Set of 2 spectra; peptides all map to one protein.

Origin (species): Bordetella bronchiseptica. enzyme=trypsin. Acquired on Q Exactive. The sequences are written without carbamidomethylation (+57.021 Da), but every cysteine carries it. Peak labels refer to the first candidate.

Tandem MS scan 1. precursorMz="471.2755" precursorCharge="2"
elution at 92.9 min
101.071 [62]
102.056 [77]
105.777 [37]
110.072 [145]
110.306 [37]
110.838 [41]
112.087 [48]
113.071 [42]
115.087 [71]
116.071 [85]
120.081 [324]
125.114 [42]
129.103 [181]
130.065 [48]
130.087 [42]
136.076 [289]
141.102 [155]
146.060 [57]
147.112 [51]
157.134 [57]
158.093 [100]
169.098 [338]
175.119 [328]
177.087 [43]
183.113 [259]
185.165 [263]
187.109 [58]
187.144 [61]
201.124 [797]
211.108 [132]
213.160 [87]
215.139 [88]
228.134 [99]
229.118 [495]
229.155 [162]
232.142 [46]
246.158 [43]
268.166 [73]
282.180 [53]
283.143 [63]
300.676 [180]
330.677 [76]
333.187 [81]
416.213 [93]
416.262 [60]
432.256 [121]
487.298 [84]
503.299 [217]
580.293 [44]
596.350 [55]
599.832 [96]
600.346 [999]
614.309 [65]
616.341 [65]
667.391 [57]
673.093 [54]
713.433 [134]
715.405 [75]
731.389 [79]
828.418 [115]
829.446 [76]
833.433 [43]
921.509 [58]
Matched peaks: 175.12: y1 +R; 246.16: y2 +A; 333.19: y3 +S; 432.26: y4 +V; 503.30: y5 +A; 600.35: y6 +P; 300.68: y6^2; 713.43: y7 +I; 229.12: b2 +EV; 158.09: y1-NH3; 211.11: b2-H2O; 102.06: a1; 201.12: a2; 141.10: int(PA-CO); 169.10: int(PA); 185.17: int(VI-CO); 187.11: int(VS); 213.16: int(VI); 268.17: int(PAV); 282.18: int(IPA); 112.09: imm. R-NH3
Likeliest peptide: EVIPAVSAR (confidence 99%)

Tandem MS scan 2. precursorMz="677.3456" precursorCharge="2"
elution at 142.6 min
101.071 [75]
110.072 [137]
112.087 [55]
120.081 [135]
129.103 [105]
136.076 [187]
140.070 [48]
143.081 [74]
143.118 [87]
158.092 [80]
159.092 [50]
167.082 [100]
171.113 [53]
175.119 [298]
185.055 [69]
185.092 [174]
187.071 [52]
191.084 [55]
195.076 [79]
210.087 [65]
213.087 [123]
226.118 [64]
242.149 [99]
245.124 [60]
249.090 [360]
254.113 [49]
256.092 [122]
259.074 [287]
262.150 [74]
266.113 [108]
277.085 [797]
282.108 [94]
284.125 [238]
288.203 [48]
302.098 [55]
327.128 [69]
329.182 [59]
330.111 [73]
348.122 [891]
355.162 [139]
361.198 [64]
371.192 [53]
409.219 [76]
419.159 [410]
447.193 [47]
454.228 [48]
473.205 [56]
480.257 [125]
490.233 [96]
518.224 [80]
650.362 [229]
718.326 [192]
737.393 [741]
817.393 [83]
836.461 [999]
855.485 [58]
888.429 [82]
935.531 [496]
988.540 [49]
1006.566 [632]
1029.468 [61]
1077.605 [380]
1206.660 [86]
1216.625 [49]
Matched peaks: 175.12: y1 +R; 262.15: y2 +S; 409.22: y3 +F; 480.26: y4 +A; 650.36: y6 +GI; 737.39: y7 +S; 836.46: y8 +V; 935.53: y9 +V; 1006.57: y10 +A; 1077.61: y11 +A; 277.09: b2 +M(ox)E; 348.12: b3 +A; 419.16: b4 +A; 518.22: b5 +V; 158.09: y1-NH3; 245.12: y2-NH3; 213.09: b2-CH4SO; 259.07: b2-H2O; 284.13: b3-CH4SO; 330.11: b3-H2O; 355.16: b4-CH4SO; 454.23: b5-CH4SO; 249.09: a2; 490.23: a5; 143.08: int(AA); 143.12: int(AV-CO); 171.11: int(AV); 242.15: int(AAV); 329.18: int(SGIA); 371.19: int(EAAV); 112.09: imm. R-NH3; 120.08: imm. F
Likeliest peptide: M(ox)EAAVVSGIAFSR (confidence 99%)

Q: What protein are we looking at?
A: Aspartokinase (L490_1512, A0ABR4R9W2).

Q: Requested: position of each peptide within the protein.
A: MEAAVVSGIAFSR (266-278), EVIPAVSAR (343-351).

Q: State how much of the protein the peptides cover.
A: 22 of 430 residues (5%).